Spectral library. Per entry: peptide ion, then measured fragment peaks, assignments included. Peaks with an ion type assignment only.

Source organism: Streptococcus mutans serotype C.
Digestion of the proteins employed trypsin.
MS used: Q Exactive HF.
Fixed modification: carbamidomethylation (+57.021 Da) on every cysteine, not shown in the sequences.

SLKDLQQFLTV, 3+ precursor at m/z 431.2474
101.07 12 imm Q
118.09 65 y(1)
120.08 100 imm F
173.13 68 a(2)
201.12 23 b(2)
219.13 10 y(2)
557.33 11 b(5)
813.44 16 b(7)
P(correct): 0.99

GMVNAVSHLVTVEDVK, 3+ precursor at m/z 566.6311
129.10 100 y(1)-H2O
130.09 30 y(1)-NH3
147.11 62 y(1)
161.07 81 a(2)
189.07 62 b(2)
228.17 6 y(2)-H2O
246.18 82 y(2)
285.15 31 int(VNA)
324.17 7 int(VSH)
338.18 23 int(SHL)
361.20 9 y(3)
490.25 10 y(4)
520.29 7 y(9)++
563.80 11 y(10)++
648.85 7 y(12)++
690.36 40 y(6)
697.36 7 y(13)-NH3++
705.87 10 y(13)++
789.44 38 y(7)
902.51 33 y(8)
1039.57 10 y(9)
1126.60 37 y(10)
P(correct): 0.90

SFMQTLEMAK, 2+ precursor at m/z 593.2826
84.04 5 imm E-H2O
84.08 8 imm K-NH3
86.10 25 imm L/I
101.07 6 imm Q
104.05 26 imm M
120.08 20 imm F
129.10 13 y(1)-H2O
130.09 5 y(1)-NH3
147.11 12 y(1)
187.14 8 int(TL-CO)
207.11 100 a(2)
215.14 5 int(TL)
218.15 9 y(2)
235.11 30 b(2)
243.13 4 int(LE)
260.10 9 int(MQ)
326.17 2 int(TLE-H2O)
344.18 5 int(TLE)
349.19 13 y(3)
361.15 4 int(MQT)
374.17 2 int(LEM)
401.71 3 y(7)-H2O++
460.22 3 y(4)-H2O
472.23 2 int(QTLE)
475.22 3 int(TLEM)
478.23 10 y(4)
591.31 8 y(5)
692.36 28 y(6)
802.40 5 y(7)-H2O
803.39 15 y(7)-NH3
820.42 13 y(7)
933.44 2 y(8)-H2O
951.46 23 y(8)
P(correct): 0.90

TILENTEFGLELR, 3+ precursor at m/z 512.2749
120.08 100 imm F
143.12 11 int(GL-CO)
158.09 8 y(1)-NH3
171.11 4 int(GL)
175.12 23 y(1)
187.14 79 a(2)
197.13 4 b(2)-H2O
198.09 6 int(NT-H2O)
199.18 35 int(IL-CO)
205.10 4 int(FG)
215.14 38 b(2)
216.10 4 int(NT)
227.18 19 int(IL)
243.13 18 int(LE)
271.18 4 y(2)-NH3
288.20 37 y(2)
300.16 2 int(GLE)
328.22 4 b(3)
357.18 8 int(LEN)
399.23 3 y(3)-H2O
417.24 28 y(3)
457.27 8 b(4)
530.33 19 y(4)
587.35 90 y(5)
654.34 10 b(6)-H2O
655.33 2 b(6)-NH3
672.35 3 b(6)
734.42 89 y(6)
863.46 9 y(7)
P(correct): 0.99